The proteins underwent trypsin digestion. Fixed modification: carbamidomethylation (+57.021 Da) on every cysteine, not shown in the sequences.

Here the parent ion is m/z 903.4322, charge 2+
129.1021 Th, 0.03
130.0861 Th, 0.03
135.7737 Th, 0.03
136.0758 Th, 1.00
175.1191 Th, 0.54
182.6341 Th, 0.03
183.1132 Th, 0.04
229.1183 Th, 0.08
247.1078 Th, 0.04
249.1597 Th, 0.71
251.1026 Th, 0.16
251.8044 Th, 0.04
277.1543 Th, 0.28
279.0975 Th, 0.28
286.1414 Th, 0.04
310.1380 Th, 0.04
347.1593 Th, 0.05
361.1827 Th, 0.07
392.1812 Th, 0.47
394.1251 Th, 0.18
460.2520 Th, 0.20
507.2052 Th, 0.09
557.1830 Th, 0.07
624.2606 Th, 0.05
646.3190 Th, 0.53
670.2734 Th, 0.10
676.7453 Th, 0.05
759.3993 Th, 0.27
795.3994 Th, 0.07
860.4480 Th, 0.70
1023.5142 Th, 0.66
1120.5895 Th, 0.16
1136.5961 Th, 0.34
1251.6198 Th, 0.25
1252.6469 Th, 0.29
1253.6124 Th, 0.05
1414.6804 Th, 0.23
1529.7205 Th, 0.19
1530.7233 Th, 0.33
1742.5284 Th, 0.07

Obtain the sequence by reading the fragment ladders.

Precursor at m/z 903.4322 and 2+, hence neutral mass 1804.850 Da.

The y ladder begins at 19.018 (water plus a proton) and is read from the C-terminus:
y1 175.1191: +156.1013 = R
y ion 361.1827: +186.0636 = a mass that would fit W, or A + D, or E + G
y ion 460.2520: +99.0693 = V
y ion 646.3190: +186.0670 = a mass that would fit W, or A + D, or E + G
y ion 759.3993: +113.0803 = L/I
y ion 860.4480: +101.0487 = T
y ion 1023.5142: +163.0662 = Y
y ion 1136.5961: +113.0819 = L/I
y ion 1251.6198: +115.0237 = D
y ion 1414.6804: +163.0606 = Y
y ion 1529.7205: +115.0401 = D
Taking the last y ion from MH+ leaves 276.14 = a mass that would fit L/I + Y

The b series goes from the N-terminus, and its starting value is a proton (1.007):
b2 277.1543: +276.1470 = a mass that would fit L/I + Y
b3 392.1812: +115.0269 = D
b5 670.2734: +278.0922 = a mass that would fit D + Y, or F + M, or M + M(+15.99)

Putting the steps together: [276.1470 Da]DYDLYTL[186.0670 Da]V[186.0636 Da]R. This is not a full sequence. Any L could be I.

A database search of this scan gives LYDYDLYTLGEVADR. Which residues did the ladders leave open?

276.1470 = LY (calculated 276.147)
186.0670 = GE (calculated 186.064)
186.0636 = AD (calculated 186.064)
Peptide mass: 1804.852 Da (calculated).

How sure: 99%
Matched peaks: {"imm. Y": 136.0758, "y1": 175.1191, "internal DL": 229.1183, "a2": 249.1597, "internal YD-CO": 251.1026, "b2": 277.1543, "internal YD": 279.0975, "internal GEV": 286.1414, "y3": 361.1827, "b3": 392.1812, "internal DYD": 394.1251, "y4": 460.2520, "internal DYDL": 507.2052, "y6": 646.3190, "b5": 670.2734, "y7": 759.3993, "y8": 860.4480, "y9": 1023.5142, "y10": 1136.5961, "y11": 1251.6198, "y12": 1414.6804, "y13": 1529.7205, "y13 iso1": 1530.7233}